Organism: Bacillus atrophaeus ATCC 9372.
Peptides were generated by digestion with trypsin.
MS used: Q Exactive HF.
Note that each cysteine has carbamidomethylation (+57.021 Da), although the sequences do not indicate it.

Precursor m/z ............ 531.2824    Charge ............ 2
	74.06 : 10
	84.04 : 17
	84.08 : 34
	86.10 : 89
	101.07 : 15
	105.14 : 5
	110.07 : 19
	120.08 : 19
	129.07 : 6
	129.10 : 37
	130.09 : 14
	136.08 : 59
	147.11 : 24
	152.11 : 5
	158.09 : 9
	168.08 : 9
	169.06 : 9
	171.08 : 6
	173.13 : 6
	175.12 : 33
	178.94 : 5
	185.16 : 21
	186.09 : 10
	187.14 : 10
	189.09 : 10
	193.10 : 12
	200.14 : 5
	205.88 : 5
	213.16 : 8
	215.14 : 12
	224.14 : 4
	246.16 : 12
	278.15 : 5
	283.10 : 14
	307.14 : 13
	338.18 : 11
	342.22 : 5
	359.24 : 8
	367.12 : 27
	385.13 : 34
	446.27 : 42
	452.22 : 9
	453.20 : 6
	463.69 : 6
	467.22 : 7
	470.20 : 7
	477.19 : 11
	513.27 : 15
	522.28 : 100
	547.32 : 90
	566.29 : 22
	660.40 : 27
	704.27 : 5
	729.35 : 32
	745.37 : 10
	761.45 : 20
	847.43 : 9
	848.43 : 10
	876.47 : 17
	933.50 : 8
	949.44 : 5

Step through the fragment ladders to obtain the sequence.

Neutral mass 1060.550 Da (precursor m/z 531.2824, 2+).

y ions read from the C-terminal end; the starting point is water plus a proton (19.018):
y1 175.12: +156.10 = R
y2 246.16: +71.04 = A
y3 359.24: +113.08 = L/I
y4 446.27: +87.03 = S
y5 547.32: +101.05 = T
y6 660.40: +113.08 = L/I
y7 761.45: +101.05 = T
y8 876.47: +115.02 = D
y9 933.50: +57.03 = G
Difference between MH+ and the last y ion: 128.06 = Q

The peptide matched here is QGDTLTSIAR; its mass is calculated as 1060.551 Da. The masses do not tell L from I, so that choice is not read from the ladders.

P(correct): 99%
Marked peaks: {"y1": 175.12, "y2": 246.16, "y3": 359.24, "y4": 446.27, "y5": 547.32, "y6": 660.40, "y7": 761.45, "y8": 876.47, "y9": 933.50, "b2": 186.09, "b2-H2O": 168.08, "b2-NH3": 169.06, "b3-H2O": 283.10, "b4-NH3": 385.13, "a1": 101.07, "a2": 158.09, "prec-H2O 2+": 522.28, "internal TS-H2O": 171.08, "internal TL-CO": 187.14, "internal TS": 189.09, "internal TL": 215.14, "immonium T": 74.06, "immonium Q-NH3": 84.04, "immonium L/I": 86.10}